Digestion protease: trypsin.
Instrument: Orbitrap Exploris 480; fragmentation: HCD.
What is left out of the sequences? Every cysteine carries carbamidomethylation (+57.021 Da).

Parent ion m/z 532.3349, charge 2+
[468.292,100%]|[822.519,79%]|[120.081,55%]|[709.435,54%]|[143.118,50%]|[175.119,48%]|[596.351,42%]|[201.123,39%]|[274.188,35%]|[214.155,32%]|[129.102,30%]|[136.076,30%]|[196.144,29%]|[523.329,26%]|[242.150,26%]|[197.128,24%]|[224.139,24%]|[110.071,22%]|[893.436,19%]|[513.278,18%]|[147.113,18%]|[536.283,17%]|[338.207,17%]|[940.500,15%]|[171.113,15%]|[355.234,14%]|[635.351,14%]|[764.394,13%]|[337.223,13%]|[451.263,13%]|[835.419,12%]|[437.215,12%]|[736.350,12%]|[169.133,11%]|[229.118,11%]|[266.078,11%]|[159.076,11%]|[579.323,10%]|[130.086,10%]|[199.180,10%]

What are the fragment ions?
169.133 (internal-PV-CO), 175.119 (y1), 197.128 (internal-PV), 214.155 (a2), 224.139 (b2-H2O), 242.150 (b2), 274.188 (y2), 337.223 (b3-H2O), 338.207 (b3-NH3), 355.234 (b3), 451.263 (y4-NH3), 468.292 (y4), 523.329 (parent-H2O++), 579.323 (y5-NH3), 596.351 (y5), 709.435 (y6), 822.519 (y7)

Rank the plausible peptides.
QLLLQPPVR (99%)
Probable second peptide in the scan: GIEEVVFDR, 2+, precursor 532.27. Ions: 171.113 (b2), 437.215 (y3), 536.283 (y4), 635.351 (y5), 764.394 (y6), 893.436 (y7)